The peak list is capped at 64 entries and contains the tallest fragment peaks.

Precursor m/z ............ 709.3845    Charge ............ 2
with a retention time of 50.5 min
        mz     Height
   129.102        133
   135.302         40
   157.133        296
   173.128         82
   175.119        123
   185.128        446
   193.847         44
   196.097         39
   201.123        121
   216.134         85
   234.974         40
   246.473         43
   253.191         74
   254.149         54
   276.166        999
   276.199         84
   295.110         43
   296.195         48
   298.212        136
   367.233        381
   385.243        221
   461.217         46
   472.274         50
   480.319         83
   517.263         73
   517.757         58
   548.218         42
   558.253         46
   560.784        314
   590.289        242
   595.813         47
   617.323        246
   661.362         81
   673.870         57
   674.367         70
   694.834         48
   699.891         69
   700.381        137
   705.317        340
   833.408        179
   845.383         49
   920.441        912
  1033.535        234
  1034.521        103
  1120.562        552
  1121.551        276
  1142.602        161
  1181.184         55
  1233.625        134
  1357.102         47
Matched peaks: y1 (175.119), y2 (276.166), y5 (590.289), y6 (705.317), y7 (833.408), y8 (920.441), y9 (1033.535), y9 2+ (517.263), y10 (1120.562), y10 2+ (560.784), y11 (1233.625), y11 2+ (617.323), y12 2+ (673.870), b2 (185.128), b3 (298.212), b4 (385.243), b11 (1142.602), b4-H2O (367.233), b5-H2O (480.319), a2 (157.133), p-H2O 2+ (700.381), int. IS-CO (173.128), int. IS (201.123), int. SK (216.134), y12 2+ isotope (674.367)
Likeliest peptide: ALISISKDAQDTR (high)
PTMs: none; Formula: C59H104N18O22; Calculated mass: 1416.7573 Da; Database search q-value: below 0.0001; Organism: Bacillus atrophaeus; Order not shown by the fragments: A9-D11

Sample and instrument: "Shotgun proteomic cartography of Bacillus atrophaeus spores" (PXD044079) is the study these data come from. The sample originates from Bacillus atrophaeus ATCC 9372. Recorded for this sample: strain: ATCC 9372; material: spores; extract: SDS-PAGE single band, trypsin digest. The proteins had been digested by trypsin. Spectrometer: Q Exactive HF.